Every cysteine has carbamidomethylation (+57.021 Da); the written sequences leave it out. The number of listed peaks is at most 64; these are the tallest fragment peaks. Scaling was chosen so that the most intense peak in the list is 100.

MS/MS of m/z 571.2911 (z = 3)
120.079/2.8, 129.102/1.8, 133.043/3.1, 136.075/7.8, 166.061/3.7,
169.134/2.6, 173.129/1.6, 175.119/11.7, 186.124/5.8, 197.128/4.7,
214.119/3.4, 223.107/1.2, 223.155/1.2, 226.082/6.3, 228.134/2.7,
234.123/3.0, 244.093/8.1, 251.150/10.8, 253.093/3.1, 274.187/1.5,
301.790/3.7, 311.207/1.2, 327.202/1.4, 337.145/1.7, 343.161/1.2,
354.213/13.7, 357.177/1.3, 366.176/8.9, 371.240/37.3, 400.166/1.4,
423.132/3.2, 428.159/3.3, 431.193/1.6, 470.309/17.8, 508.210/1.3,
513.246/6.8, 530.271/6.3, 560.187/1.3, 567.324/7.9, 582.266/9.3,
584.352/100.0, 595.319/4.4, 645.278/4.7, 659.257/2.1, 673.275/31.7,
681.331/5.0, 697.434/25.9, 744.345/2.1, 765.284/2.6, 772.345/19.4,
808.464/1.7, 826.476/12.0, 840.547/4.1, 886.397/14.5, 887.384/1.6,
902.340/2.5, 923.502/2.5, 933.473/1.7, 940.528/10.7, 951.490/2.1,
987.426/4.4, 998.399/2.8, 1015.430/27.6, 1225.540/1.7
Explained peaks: 175.119 [y1+]; 274.187 [y2+]; 371.240 [y3+]; 186.124 [y3++]; 470.309 [y4+]; 584.352 [y5+]; 697.434 [y6+]; 826.476 [y7+]; 940.528 [y8+]; 251.150 [b2+]; 366.176 [b3+]; 513.246 [b4+]; 673.275 [b5+]; 337.145 [b5++]; 772.345 [b6+]; 1015.430 [b8+]; 354.213 [y3-NH3+]; 567.324 [y5-NH3+]; 808.464 [y7-H2O+]; 923.502 [y8-NH3+]; 998.399 [b8-NH3+]; 1225.540 [b10-NH3+]; 223.155 [a2+]; 645.278 [a5+]; 744.345 [a6+]; 169.134 [internal VP-CO]; 197.128 [internal VP]; 214.119 [internal VN]; 226.082 [internal NE-H2O]; 228.134 [internal IN]; 244.093 [internal NE]; 253.093 [internal HD]; 327.202 [internal INV]; 343.161 [internal VNE]; 357.177 [internal NEI]; 423.132 [internal DFC]; 120.079 [Imm-F]; 133.043 [Imm-C(cam)]
Peptide matches:
#1 IHDFCVNEINVPVR	0.99
Elemental formula: C75H118N22O22S | Calculated monoisotopic mass: 1710.8512 Da | Mass error: +0.2 ppm | Share of listed intensity explained: 81% | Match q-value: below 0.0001 | Source protein: L-2-hydroxyglutarate dehydrogenase, mitochondrial (SMACR_03784, A0A8S8ZFF2) | Position in protein: 157-170 | Species: Sordaria macrospora | Precursor neutral mass: 1710.851 Da

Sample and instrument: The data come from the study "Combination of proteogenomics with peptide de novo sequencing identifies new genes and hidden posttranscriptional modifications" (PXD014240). The sample originates from Sordaria macrospora. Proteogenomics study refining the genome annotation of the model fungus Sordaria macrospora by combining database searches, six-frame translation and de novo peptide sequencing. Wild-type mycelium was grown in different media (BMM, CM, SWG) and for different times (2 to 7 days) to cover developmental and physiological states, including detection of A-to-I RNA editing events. Sample details: strain: R19027 (wild type); genotype: wild type; genome: PRJNA391581; material: mycelium; time: 7 days; medium: BMM liquid medium; method: trypsin digestion, pH 8. Proteins were cut into peptides with trypsin.